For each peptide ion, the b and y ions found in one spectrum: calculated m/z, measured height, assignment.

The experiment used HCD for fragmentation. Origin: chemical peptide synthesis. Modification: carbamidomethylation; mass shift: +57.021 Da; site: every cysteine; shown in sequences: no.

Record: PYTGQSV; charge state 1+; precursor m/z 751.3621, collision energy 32
118.086	60	y1+
205.118	100	y2+
261.123	999	b2+
333.177	110	y3+
362.171	729	b3+
390.198	40	y4+
419.193	300	b4+
491.246	280	y5+
547.251	490	b5+
634.283	240	b6+
654.309	90	y6+

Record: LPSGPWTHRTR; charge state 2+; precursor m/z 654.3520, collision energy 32
175.119	310	y1+
211.144	90	b2+
276.167	120	y2+
355.198	60	b4+
432.268	50	y3+
477.257	140	y7++
505.768	240	y8++
549.284	170	y9++
567.296	60	b10++
569.327	60	y4+
597.810	999	y10++
670.374	50	y5+
856.454	30	y6+
953.506	50	y7+
1010.528	40	y8+
1032.537	40	b9+
1097.560	140	y9+
1133.585	90	b10+
1194.613	30	y10+

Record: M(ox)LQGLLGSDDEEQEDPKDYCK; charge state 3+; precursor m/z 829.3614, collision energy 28
147.113	110	y1+
261.127	290	b2+
307.143	150	y2+
389.185	350	b3+
405.694	220	y6++
446.207	140	b4+
470.207	210	y3+
559.291	140	b5+
585.234	190	y4+
656.280	50	y10++
672.375	60	b6+
713.329	30	y5+
720.801	120	y11++
778.315	110	y12++
810.381	999	y6+
835.828	80	y13++
879.344	180	y14++
907.855	919	y15++
925.408	140	y7+
964.397	719	y16++
1020.939	110	y17++
1049.449	549	y18++
1054.451	140	y8+
1113.479	140	y19++
1175.525	40	b11+
1182.510	120	y9+
1311.552	100	y10+
1440.595	40	y11+
1814.702	60	y15+

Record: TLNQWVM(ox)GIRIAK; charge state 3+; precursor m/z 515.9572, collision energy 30
147.113	110	y1+
215.139	320	b2+
218.150	40	y2+
329.182	30	b3+
329.224	10	y6++
331.234	20	y3+
402.742	70	y7++
452.276	170	y8++
457.241	30	b4+
487.335	90	y4+
545.315	310	y9++
609.345	170	y10++
643.320	30	b5+
657.441	170	y6+
666.366	999	y11++
722.908	70	y12++
804.476	230	y7+
903.544	170	y8+
1089.624	140	y9+